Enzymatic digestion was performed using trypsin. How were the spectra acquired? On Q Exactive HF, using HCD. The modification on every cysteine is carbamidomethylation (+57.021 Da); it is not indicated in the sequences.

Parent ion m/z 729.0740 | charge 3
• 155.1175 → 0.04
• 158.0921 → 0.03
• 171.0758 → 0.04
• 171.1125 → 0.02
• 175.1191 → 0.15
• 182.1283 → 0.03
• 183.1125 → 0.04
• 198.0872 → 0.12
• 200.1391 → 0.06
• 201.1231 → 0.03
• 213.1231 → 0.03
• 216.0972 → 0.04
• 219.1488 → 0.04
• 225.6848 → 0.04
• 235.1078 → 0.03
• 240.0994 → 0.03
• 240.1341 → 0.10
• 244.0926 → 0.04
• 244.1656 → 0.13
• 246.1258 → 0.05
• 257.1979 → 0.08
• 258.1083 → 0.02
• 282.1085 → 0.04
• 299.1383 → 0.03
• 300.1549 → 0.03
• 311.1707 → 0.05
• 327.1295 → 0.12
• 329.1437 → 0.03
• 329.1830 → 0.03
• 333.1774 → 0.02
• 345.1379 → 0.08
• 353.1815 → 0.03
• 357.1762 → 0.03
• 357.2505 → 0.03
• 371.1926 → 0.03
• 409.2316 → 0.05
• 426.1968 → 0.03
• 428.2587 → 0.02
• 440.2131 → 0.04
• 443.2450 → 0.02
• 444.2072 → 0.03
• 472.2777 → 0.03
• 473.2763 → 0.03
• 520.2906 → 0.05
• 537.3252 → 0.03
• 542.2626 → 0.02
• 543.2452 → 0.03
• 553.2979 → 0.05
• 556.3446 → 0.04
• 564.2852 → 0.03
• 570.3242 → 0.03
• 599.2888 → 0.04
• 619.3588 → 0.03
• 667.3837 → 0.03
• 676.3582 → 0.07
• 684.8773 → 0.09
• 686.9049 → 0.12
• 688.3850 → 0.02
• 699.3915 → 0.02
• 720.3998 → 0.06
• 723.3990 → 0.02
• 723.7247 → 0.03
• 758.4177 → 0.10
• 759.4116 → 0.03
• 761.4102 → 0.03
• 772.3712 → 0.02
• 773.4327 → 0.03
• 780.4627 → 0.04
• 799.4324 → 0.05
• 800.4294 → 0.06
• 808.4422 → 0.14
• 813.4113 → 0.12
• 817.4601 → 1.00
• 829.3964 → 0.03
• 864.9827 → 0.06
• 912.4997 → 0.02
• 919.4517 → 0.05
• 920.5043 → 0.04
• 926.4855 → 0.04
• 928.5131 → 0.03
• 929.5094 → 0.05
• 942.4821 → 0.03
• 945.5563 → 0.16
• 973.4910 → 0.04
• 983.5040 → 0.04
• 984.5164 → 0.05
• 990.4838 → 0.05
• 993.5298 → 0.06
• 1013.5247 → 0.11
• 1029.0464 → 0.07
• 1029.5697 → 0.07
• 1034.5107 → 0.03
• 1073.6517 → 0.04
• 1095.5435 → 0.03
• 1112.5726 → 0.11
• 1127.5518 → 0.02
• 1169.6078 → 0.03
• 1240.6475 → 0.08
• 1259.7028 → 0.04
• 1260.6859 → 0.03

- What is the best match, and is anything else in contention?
  KAEQLGADLGEKKPTVTMLR
ID confidence: very high, 99%

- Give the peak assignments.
  y1-NH3: 158.09
int. LG: 171.11
y1: 175.12
b2-H2O: 182.13
b2-NH3: 183.11
b2: 200.14
int. TV: 201.12
int. EQ-H2O: 240.10
int. GAD: 244.09
int. KK: 257.20
int. EQ: 258.11
int. ADL: 300.15
b3-H2O: 311.17
int. AEQ: 329.14
b3: 329.18
int. EQL-H2O: 353.18
int. LGAD: 357.18
int. EQL: 371.19
y7²⁺: 409.23
b4-NH3: 440.21
y8²⁺: 473.28
y4: 520.29
y9²⁺: 537.33
b5-NH3: 553.30
b5: 570.32
y5: 619.36
b13-NH3²⁺: 676.36
b13²⁺: 684.88
y12²⁺: 686.90
y6: 720.40
parent-NH3³⁺: 723.40
y15-H2O²⁺: 799.43
y7-NH3: 800.43
y15²⁺: 808.44
b8: 813.41
y7: 817.46
y16²⁺: 864.98
y17-NH3²⁺: 920.50
b9: 926.49
y8-NH3: 928.51
y8: 945.56
b10: 983.50
y18-H2O²⁺: 984.52
y18²⁺: 993.53
y19²⁺: 1029.05
y9: 1073.65
b11-NH3: 1095.54
b11: 1112.57
b12: 1240.65
y11: 1259.70

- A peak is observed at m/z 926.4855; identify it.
  At m/z 926.4855 the ion is b9, which denotes the first 9 residues (KAEQLGADL), charge 1+.

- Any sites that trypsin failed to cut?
  2 left uncut: after K1 and K12.

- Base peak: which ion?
  The peak at m/z 817.4601 is assigned to y7, which represents the last 7 residues (PTVTMLR), charge 1+.